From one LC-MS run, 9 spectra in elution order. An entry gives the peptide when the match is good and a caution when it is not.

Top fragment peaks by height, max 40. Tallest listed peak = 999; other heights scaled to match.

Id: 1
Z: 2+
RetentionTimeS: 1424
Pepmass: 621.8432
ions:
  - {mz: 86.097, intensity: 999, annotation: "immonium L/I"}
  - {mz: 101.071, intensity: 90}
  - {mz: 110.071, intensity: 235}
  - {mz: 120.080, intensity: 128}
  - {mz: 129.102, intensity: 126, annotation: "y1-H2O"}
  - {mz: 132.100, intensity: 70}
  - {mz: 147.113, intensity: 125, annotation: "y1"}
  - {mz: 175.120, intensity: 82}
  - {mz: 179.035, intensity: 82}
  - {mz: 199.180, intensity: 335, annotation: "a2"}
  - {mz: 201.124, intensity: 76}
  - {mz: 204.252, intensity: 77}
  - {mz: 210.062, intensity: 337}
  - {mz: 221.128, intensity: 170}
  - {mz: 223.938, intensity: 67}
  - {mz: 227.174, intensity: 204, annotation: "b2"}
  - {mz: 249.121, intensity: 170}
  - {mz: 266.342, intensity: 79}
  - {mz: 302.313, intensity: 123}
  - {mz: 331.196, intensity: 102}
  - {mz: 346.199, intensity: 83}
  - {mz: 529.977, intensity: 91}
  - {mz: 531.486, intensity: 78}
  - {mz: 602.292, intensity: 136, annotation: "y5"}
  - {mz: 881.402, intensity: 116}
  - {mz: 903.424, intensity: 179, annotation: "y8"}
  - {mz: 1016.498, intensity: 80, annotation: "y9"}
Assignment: ILLTEAPM(ox)NPK (prob. 90%)
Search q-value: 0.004 | Measured neutral mass: 1241.672 Da

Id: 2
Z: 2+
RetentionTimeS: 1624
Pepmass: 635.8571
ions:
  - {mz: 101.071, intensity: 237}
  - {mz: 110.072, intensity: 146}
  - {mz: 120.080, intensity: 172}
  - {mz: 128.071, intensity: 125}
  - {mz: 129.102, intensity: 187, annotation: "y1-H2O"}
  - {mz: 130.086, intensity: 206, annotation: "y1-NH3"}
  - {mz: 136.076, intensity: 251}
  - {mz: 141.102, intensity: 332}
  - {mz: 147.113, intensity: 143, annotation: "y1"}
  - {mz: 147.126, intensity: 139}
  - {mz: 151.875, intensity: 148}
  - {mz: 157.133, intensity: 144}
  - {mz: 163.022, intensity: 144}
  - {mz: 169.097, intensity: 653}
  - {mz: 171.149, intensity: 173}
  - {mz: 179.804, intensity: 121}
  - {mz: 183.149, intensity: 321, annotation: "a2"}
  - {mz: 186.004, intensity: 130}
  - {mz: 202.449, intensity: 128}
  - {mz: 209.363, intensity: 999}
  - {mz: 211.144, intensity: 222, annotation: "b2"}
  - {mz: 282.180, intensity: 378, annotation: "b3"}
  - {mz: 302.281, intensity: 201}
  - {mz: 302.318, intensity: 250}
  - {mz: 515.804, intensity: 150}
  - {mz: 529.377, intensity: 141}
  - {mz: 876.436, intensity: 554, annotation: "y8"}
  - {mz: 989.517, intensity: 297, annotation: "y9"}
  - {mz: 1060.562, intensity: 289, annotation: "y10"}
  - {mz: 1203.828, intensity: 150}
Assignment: LPAINVNDSVTK (prob. 90%)
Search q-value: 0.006 | Measured neutral mass: 1269.700 Da

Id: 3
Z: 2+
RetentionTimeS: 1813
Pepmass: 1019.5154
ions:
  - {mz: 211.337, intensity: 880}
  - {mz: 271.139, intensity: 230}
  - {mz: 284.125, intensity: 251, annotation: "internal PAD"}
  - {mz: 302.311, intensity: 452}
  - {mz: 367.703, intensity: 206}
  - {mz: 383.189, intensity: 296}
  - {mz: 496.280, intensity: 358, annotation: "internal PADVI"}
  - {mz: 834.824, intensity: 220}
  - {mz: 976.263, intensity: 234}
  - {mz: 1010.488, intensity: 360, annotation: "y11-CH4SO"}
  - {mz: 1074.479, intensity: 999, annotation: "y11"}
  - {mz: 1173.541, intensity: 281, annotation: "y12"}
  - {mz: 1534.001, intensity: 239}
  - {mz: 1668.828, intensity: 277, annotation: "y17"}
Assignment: AGAVAPADVIVPAGNTGM(ox)EPGK (prob. 60%)
Measured neutral mass: 2037.016 Da

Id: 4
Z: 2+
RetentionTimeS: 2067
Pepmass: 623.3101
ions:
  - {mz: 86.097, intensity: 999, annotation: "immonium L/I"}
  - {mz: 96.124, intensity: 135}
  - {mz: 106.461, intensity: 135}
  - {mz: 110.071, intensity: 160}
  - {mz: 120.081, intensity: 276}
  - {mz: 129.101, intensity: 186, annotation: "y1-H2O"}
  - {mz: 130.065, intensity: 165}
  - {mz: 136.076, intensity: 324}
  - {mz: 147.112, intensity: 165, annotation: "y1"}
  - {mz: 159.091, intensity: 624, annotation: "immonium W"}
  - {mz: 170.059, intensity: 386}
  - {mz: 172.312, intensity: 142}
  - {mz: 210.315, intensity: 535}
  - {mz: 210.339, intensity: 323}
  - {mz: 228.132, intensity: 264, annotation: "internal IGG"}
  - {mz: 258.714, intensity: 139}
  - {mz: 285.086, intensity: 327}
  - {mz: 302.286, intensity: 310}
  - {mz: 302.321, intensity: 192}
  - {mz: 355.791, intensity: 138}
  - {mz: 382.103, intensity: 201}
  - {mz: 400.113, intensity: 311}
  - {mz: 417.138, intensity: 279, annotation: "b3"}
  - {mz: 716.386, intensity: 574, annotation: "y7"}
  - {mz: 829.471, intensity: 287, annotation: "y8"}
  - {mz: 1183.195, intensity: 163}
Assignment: WDDIGGLENVK (prob. 90%)
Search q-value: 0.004 | Measured neutral mass: 1244.606 Da

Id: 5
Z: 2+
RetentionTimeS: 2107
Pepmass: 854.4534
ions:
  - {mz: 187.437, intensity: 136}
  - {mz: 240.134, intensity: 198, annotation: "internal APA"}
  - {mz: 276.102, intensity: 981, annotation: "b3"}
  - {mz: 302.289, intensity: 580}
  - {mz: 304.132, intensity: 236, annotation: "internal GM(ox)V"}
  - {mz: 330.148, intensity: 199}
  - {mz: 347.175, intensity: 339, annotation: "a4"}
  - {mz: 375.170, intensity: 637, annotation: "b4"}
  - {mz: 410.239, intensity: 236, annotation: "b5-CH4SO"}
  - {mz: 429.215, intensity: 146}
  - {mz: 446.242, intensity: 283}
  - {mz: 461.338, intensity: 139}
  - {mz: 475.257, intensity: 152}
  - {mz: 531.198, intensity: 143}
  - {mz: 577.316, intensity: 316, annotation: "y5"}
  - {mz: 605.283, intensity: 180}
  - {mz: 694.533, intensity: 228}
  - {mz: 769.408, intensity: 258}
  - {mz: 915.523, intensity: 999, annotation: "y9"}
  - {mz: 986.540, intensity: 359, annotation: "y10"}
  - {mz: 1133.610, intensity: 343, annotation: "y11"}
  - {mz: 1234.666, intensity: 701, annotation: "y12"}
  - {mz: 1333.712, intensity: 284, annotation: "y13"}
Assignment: AGM(ox)VVTFAPAAVTTEVK (prob. 90%)
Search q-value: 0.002 | Measured neutral mass: 1706.892 Da

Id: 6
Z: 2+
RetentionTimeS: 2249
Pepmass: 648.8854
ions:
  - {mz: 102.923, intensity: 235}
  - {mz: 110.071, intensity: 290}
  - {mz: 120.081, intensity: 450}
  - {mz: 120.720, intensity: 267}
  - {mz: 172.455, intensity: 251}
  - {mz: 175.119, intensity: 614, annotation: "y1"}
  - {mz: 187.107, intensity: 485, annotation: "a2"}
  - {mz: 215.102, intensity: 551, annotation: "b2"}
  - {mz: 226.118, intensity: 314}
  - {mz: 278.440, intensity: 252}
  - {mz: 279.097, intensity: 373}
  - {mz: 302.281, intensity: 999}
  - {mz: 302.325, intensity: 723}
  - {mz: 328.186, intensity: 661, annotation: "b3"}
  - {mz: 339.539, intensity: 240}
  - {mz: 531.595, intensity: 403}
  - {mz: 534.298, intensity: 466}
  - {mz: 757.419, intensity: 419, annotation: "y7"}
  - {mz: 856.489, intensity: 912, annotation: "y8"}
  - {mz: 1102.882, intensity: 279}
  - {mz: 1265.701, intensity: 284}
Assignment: VDIIVNNAGILR (prob. 90%)
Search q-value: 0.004 | Measured neutral mass: 1295.756 Da

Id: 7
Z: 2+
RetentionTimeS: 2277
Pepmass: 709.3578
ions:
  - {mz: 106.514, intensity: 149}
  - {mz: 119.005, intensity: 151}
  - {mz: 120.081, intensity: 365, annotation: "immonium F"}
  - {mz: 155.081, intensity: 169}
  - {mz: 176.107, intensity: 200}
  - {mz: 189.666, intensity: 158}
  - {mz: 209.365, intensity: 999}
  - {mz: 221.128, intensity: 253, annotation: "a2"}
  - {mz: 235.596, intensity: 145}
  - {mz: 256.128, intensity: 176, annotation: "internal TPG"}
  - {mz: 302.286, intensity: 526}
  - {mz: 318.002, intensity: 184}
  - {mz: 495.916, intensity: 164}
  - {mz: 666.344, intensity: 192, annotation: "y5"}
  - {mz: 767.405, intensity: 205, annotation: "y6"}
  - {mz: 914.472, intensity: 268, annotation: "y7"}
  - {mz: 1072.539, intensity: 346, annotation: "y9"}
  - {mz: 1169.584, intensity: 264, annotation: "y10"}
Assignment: FTPGTFTNYITR (prob. 90%)
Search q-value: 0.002 | Species: Rhizopus oryzae | Measured neutral mass: 1416.701 Da

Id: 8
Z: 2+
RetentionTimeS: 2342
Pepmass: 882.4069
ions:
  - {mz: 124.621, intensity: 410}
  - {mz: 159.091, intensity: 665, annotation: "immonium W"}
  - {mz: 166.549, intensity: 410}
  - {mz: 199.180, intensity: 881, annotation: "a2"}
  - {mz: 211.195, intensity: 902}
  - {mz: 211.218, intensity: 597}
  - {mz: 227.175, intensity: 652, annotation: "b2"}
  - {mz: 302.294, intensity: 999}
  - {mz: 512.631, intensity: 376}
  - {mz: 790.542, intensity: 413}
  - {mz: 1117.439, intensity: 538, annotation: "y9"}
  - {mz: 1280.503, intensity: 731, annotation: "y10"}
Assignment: IIAWYDNEYGYSNR (prob. 60%)
Measured neutral mass: 1762.799 Da

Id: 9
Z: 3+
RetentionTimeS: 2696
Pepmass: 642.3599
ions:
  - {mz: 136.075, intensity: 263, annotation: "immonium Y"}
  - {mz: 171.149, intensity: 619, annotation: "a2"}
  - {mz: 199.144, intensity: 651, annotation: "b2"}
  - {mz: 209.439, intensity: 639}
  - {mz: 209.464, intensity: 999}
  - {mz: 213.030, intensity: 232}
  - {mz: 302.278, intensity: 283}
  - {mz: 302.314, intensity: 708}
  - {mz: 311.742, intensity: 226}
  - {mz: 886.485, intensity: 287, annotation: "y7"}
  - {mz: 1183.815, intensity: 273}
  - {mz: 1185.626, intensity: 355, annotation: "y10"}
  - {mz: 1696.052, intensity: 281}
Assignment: VVVTGNGIGELALHYLNR (prob. 60%)
Measured neutral mass: 1924.058 Da

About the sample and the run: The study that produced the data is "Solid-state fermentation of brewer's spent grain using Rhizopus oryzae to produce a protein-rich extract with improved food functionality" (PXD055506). Organisms in this study: Hordeum vulgare and Rhizopus arrhizus. Proteins extracted in iST PreOmics Lyse buffer with focused ultrasonication, digested with the iST PreOmics kit; LC-MS/MS on a Q Exactive HF. Sample details: treatment: solid-state fermentation with Rhizopus oryzae; material: brewer's spent grain. Peptides were produced with trypsin as the protease. Instrument and fragmentation method: Q Exactive HF, HCD.